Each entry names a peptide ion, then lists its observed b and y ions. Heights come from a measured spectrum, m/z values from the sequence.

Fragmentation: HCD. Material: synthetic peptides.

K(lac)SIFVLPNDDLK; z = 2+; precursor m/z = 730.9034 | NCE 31
147.113   100 <y1+>
260.197   38 <y2+>
288.155   42 <b2+>
375.224   35 <y3+>
401.239   55 <b3+>
647.376   3 <b5+>
701.346   78 <y6+>
814.430   65 <y7+>
913.499   12 <y8+>
1060.567   24 <y9+>
1173.651   9 <y10+>
1260.683   3 <y11+>

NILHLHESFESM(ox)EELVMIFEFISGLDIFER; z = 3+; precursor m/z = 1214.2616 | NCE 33
175.119   100 <y1+>
226.119   12 <y3++>
228.134   7 <b2+>
304.162   26 <y2+>
451.230   56 <y3+>
564.314   100 <y4+>
679.341   27 <y5+>

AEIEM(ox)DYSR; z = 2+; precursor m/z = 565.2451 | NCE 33
175.119   100 <y1+>
201.087   75 <b2+>
262.151   13 <y2+>
425.214   29 <y3+>
540.241   22 <y4+>
687.277   30 <y5+>
816.319   60 <y6+>
929.403   28 <y7+>

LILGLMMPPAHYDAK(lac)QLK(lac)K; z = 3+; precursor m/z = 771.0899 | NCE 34
147.113   7 <y1+>
227.175   30 <b2+>
340.259   2 <b3+>
347.229   19 <y2+>
397.281   11 <b4+>
460.313   7 <y3+>
510.365   4 <b5+>
637.841   3 <y9++>
721.886   11 <y11++>
770.412   100 <y12++>
835.932   13 <y13++>
859.525   6 <y6+>
957.994   2 <y15++>
974.552   4 <y7+>
986.505   5 <y16++>
1043.047   3 <y17++>
1137.615   9 <y8+>
1274.674   6 <y9+>
1442.764   19 <y11+>
1539.817   31 <y12+>

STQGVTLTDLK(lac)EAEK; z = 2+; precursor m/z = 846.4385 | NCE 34
147.113   45 <y1+>
189.087   14 <b2+>
276.155   12 <y2+>
347.193   30 <y3+>
374.167   35 <b4+>
476.235   17 <y4+>
676.351   35 <y5+>
789.435   20 <y6+>
904.462   34 <y7+>
1005.510   45 <y8+>
1118.594   30 <y9+>
1219.642   100 <y10+>
1318.710   17 <y11+>
1375.731   39 <y12+>

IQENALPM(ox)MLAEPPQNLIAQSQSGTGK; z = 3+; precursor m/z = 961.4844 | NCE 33
147.113   9 <y1+>
204.134   7 <y2+>
242.150   12 <b2+>
305.182   3 <y3+>
362.203   7 <y4+>
371.193   4 <b3+>
449.235   12 <y5+>
485.235   3 <b4+>
556.273   16 <b5+>
577.294   4 <y6+>
664.326   15 <y7+>
669.357   15 <b6+>
714.876   7 <y14++>
763.402   100 <y15++>
766.409   2 <b7+>
792.385   10 <y8+>
863.422   34 <y9+>
976.506   31 <y10+>
1044.485   6 <b9+>
1089.590   7 <y11+>
1203.633   7 <y12+>
1331.691   4 <y13+>
1428.744   10 <y14+>
1525.797   40 <y15+>
1654.839   5 <y16+>